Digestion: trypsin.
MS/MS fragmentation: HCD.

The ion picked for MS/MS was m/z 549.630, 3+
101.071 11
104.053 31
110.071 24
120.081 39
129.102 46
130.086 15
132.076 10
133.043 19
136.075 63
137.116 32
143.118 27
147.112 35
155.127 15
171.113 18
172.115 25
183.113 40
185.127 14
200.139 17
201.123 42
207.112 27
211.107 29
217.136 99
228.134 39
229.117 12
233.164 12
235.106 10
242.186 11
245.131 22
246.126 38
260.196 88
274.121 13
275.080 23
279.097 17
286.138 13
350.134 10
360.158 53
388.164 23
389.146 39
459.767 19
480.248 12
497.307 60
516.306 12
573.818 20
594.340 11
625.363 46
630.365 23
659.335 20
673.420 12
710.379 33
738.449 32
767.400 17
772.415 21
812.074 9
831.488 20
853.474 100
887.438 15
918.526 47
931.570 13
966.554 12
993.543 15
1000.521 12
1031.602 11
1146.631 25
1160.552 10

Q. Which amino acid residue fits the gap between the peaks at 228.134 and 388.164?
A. Subtraction gives 160.030, which matches the residue mass of cysteine (C) with carbamidomethylation (160.031).

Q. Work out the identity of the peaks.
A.
| m/z | ion |
|---|---|
| 129.102 | y(1)-H2O |
| 130.086 | y(1)-NH3 |
| 133.043 | C(cam) immonium |
| 147.112 | y(1) |
| 200.139 | a(2) |
| 211.107 | b(2)-NH3 |
| 228.134 | b(2) |
| 242.186 | y(2)-H2O |
| 260.196 | y(2) |
| 388.164 | b(3) |
| 389.146 | internal C(cam)LD |
| 459.767 | y(9)^2+ |
| 516.306 | y(10)^2+ |
| 573.818 | y(11)^2+ |
| 630.365 | y(12)^2+ |
| 673.420 | y(6) |
| 710.379 | y(13)^2+ |
| 767.400 | y(14)^2+ |
| 831.488 | y(8) |
| 918.526 | y(9) |
| 1031.602 | y(10) |
| 1146.631 | y(11) |

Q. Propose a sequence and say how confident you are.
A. LNC(cam)LDISGTGLKDIK
ID confidence: 0.99

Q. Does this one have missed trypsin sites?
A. 1, on the C-terminal side of K12.